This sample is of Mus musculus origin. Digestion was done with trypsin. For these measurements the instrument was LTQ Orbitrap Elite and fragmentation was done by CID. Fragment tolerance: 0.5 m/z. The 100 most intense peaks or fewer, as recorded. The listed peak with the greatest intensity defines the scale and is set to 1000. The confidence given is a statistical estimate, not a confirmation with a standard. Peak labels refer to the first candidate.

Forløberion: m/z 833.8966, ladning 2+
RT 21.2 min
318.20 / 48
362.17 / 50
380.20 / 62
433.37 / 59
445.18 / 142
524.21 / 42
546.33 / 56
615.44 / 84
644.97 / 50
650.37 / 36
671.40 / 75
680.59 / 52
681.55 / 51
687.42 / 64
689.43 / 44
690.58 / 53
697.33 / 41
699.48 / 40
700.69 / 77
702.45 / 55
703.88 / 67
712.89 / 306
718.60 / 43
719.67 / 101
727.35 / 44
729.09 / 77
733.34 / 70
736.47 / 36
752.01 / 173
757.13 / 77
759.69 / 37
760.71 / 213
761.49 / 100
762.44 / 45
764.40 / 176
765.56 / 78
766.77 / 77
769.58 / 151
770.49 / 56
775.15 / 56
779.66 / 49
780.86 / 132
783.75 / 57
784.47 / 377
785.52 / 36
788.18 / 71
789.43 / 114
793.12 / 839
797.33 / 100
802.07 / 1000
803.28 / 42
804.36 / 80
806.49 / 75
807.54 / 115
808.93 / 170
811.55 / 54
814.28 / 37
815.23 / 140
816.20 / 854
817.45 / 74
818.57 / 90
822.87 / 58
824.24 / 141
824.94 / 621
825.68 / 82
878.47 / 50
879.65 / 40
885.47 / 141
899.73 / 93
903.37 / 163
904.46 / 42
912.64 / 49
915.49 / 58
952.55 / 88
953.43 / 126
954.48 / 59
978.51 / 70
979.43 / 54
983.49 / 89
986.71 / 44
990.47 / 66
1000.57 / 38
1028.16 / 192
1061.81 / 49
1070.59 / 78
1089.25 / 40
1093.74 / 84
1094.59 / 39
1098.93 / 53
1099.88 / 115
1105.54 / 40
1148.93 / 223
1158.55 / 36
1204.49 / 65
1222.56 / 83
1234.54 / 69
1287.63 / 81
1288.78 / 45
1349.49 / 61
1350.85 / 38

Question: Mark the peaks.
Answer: y4 = 445.18 | y7 = 764.40 | y9 = 978.51 | y10 = 1093.74 | y12 = 1287.63 | y13^2 = 712.89 | y14^2 = 769.58 | b3 = 380.20 | b8 = 903.37 | b11 = 1222.56 | b3-18 = 362.17 | b6-18 = 671.40 | b8-18 = 885.47 | b11-18 = 1204.49 | a5 = 546.33 | precursor-18^2 = 824.94 | precursor-17^2 = 825.68 | y7 M+1 = 765.56 | b8 M+1 = 904.46 | y9 M+1 = 979.43 | y10 M+1 = 1094.59 | y12 M+1 = 1288.78

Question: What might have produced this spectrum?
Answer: EIHGHDVDGM(+15.99)DLGKK
Estimated probability: 0.99

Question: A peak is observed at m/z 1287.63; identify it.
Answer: You are looking at y12 at m/z 1287.63, which corresponds to the last 12 residues (GHDVDGMDLGKK), charge 1+.

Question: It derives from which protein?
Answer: Myozenin-2 (Myoz2, Q9JJW5), residues 21 to 35.

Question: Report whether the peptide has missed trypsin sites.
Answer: Missed cleavages: 1; C-terminal to K14.